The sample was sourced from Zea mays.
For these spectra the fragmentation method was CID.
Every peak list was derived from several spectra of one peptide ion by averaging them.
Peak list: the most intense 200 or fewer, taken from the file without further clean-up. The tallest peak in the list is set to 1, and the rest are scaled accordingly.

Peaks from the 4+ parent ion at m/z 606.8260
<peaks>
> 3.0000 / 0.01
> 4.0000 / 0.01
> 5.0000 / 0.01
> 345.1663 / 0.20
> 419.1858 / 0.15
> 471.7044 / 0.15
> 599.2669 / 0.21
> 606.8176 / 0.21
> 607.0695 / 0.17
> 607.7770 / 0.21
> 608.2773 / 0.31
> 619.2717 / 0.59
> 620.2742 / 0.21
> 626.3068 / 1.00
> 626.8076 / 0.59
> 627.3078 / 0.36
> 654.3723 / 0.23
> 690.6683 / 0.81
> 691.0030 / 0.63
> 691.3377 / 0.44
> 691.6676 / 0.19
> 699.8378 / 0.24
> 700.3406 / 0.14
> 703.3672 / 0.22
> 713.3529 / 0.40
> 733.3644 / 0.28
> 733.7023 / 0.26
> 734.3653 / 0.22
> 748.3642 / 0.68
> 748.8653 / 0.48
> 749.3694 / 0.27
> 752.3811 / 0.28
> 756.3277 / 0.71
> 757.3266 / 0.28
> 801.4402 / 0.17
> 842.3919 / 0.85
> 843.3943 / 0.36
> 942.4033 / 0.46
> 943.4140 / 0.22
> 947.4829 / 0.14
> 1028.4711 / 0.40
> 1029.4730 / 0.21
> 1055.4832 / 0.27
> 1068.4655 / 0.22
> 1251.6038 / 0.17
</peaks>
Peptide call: ILKPSDFKPFPVLWHQDNSR, high, 99%
Modifications: none
Molecular formula: C114H170N30O29
Backbone bonds with an ion: 11 of 19
Order taken from the database: P4-D6, P11-V12, Q16-R20
Fragment matches:
- 471.70: y7^2
- 606.82: parent^4
- 607.07: parent^4 13C
- 619.27: y5
- 620.27: y5 13C
- 626.31: y10^2
- 626.81: y10^2 13C
- 627.31: y10^2 13C2
- 654.37: b6
- 690.67: y17^3
- 691.00: y17^3 13C
- 691.34: y17^3 13C2
- 691.67: y17^3 13C3
- 699.84: y11^2
- 700.34: y11^2 13C
- 733.36: y18^3
- 733.70: y18^3 13C
- 748.36: y12^2
- 748.87: y12^2 13C
- 749.37: y12^2 13C2
- 756.33: y6
- 757.33: y6 13C
- 801.44: b7
- 942.40: y7
- 943.41: y7 13C
- 1055.48: y8
- 1251.60: y10